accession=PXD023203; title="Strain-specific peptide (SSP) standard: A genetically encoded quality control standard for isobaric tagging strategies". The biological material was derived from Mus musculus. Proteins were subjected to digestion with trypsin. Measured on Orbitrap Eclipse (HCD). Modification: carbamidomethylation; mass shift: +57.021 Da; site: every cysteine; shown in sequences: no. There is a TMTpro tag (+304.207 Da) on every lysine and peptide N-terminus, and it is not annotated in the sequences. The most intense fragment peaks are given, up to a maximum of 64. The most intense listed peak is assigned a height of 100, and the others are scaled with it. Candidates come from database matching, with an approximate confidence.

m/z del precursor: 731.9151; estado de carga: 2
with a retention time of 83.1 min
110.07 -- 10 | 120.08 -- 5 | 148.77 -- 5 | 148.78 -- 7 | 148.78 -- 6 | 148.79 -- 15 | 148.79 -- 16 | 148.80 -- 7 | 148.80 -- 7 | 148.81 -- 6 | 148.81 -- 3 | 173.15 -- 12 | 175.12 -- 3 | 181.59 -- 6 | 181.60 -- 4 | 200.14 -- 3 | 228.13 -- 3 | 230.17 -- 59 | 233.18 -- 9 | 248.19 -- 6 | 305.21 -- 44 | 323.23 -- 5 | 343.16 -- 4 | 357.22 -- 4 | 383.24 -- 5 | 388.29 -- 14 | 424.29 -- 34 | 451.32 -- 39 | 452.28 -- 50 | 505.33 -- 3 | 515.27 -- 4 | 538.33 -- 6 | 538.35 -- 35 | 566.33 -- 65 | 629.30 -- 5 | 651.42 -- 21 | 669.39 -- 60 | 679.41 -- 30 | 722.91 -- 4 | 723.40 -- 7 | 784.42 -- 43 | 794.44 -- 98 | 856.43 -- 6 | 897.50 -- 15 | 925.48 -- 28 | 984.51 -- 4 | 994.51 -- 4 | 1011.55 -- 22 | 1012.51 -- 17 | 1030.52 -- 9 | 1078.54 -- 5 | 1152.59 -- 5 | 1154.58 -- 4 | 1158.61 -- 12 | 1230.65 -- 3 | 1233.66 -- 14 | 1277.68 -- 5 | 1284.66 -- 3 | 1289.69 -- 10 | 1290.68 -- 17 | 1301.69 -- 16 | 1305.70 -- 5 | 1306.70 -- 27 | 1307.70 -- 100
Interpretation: FNIDMSK (99%)
Mods: only the fixed ones
Theoretical neutral mass: 1461.8147 Da
Precursor mass error: +0.7 ppm
Explained intensity: 58%
Cleavages seen: 6 of 6
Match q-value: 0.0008
From protein: Uricase (Uox, P25688)
Taxon: Mus musculus
Residues the ladder does not order: none
Peak assignments: 120.08 -> imm F, 200.14 -> int. NI-CO, 228.13 -> int. NI, 305.21 -> whole tag, 343.16 -> int. NID, 424.29 -> a1, 451.32 -> y1, 452.28 -> b1, 538.33 -> a2, 538.35 -> y2, 566.33 -> b2, 651.42 -> a3, 669.39 -> y3, 679.41 -> b3, 722.91 -> precursor-H2O 2+, 723.40 -> precursor-NH3 2+, 784.42 -> y4, 794.44 -> b4, 897.50 -> y5, 925.48 -> b5, 984.51 -> a6, 1011.55 -> y6, 1012.51 -> b6